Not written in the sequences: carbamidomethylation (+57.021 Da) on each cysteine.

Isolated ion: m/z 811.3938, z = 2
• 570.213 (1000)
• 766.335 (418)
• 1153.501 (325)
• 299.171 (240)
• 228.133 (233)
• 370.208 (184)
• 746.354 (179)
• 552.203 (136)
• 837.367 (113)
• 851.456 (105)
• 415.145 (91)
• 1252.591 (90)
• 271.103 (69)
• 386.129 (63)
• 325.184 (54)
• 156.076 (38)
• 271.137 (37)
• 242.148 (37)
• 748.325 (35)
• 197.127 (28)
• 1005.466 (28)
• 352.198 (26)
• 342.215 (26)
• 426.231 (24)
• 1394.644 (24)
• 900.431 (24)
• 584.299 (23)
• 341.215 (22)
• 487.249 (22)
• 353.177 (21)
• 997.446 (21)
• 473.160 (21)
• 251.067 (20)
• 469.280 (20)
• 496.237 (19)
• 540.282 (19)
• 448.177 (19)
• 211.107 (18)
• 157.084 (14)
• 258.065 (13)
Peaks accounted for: 156.076: y1; 271.103: y2; 386.129: y3; 473.160: y4; 570.213: y5; 766.335: y7; 837.367: y8; 1153.501: y12; 1252.591: y13; 1394.644: y15; 228.133: b2; 299.171: b3; 370.208: b4; 469.280: b5; 552.203: y5-H2O; 748.325: y7-H2O; 211.107: b2-NH3; 352.198: b4-H2O; 353.177: b4-NH3; 342.215: a4; 197.127: PV internal; 242.148: AAV internal; 271.137: QAA internal; 415.145: PSDN[Deamidated] internal; 496.237: PVPSD internal
Hits:
  VQAAVGTSAAPVPSDN[Deamidated]H | very high, 99%
Elemental formula: C68H108N20O26; Theoretical neutral mass: 1620.7744 Da; Intensity explained: 85%; Bond coverage: 11 of 16; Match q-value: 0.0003; Protein: Apolipoprotein E (APOE, P02649); Protein's organism: Homo sapiens; Precursor neutral mass: 1620.773 Da

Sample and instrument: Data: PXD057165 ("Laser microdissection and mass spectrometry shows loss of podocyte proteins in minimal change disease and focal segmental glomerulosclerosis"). Organism: Homo sapiens. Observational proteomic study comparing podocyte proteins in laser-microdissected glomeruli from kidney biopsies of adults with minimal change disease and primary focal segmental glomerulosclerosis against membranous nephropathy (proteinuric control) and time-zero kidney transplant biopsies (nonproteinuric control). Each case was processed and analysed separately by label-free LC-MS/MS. Recorded for this sample: material: kidney glomeruli (laser-microdissected, FFPE biopsy); clinical group: membranous nephropathy. Peptides were generated by digestion with trypsin. Instrument for these spectra: Q Exactive.